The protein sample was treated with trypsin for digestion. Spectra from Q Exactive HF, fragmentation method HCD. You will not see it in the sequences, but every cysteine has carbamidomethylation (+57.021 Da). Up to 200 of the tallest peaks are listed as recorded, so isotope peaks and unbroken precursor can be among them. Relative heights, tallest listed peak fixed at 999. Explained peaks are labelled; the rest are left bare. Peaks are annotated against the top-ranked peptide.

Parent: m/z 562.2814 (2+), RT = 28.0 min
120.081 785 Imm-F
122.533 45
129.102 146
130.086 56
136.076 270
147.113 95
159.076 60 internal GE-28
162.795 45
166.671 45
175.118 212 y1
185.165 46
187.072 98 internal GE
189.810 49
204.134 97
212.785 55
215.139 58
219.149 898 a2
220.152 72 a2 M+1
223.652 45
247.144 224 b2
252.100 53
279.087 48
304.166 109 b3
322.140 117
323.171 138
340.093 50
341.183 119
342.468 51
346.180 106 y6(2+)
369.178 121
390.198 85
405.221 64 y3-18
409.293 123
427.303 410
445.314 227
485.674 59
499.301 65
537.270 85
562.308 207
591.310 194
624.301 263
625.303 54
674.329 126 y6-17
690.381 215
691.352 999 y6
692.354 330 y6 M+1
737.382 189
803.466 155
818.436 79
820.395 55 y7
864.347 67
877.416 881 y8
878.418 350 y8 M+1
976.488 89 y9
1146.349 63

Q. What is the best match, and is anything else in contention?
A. FVGEPGNFTR 99%

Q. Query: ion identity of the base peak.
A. That's y6 at m/z 691.352, in other words the last 6 residues (PGNFTR), charge 1+.

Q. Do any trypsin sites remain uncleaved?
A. Missed cleavages: none.

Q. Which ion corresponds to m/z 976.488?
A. m/z 976.488 is due to y9, that is, the last 9 residues (VGEPGNFTR), charge 1+.